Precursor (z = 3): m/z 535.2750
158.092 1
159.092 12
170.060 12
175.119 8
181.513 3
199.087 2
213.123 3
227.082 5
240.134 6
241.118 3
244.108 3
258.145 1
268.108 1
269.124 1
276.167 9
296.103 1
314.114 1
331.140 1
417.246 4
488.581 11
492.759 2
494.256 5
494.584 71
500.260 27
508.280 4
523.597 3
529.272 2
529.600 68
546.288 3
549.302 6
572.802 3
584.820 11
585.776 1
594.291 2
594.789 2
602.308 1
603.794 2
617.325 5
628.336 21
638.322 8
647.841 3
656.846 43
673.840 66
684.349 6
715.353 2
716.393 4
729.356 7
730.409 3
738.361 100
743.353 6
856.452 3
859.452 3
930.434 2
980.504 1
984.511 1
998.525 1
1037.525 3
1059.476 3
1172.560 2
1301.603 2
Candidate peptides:
  KEAMERELAEIER [0.99]
Modifications: none | Formula: C66H114N20O24S | Monoisotopic mass: 1602.8036 Da | Precursor mass error: -0.2 ppm | Cleavages seen: 11 of 12 | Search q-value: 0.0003 | Taxon: Chlamydomonas reinhardtii | Neutral mass: 1602.803 Da
Peaks accounted for:
y(1)-NH3: 158.092
y(1): 175.119
b(2)-H2O: 240.134
b(2)-NH3: 241.118
b(2): 258.145
y(3): 417.246
y(8)++: 508.280
parent-H2O+++: 529.272
parent-NH3+++: 529.600
y(4): 546.288
y(9)++: 572.802
b(10)-NH3++: 585.776
b(10)++: 594.291
b(10)++ 13C: 594.789
y(5): 617.325
y(10)++: 638.322
y(11)++: 673.840
b(12)++: 715.353
y(12)-H2O++: 729.356
y(6): 730.409
y(12)++: 738.361
y(7): 859.452
y(8)-NH3: 998.525

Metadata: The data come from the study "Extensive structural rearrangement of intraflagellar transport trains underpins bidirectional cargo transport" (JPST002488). The sample material stems from Chlamydomonas reinhardtii. Conditions of this sample: strain: CC-4422 (dhc1b-3, mt+); genotype: dhc1b-3 temperature-sensitive dynein-2 heavy chain mutant; material: cilia; treatment: 34 °C for 10 hours, in situ DSSO cross-linking; medium: Tris-acetate-phosphate (TAP); extract: DSSO cross-linked peptides, size exclusion chromatography fraction; fraction: SEC B12. Digest: trypsin. These spectra were measured on Orbitrap Eclipse.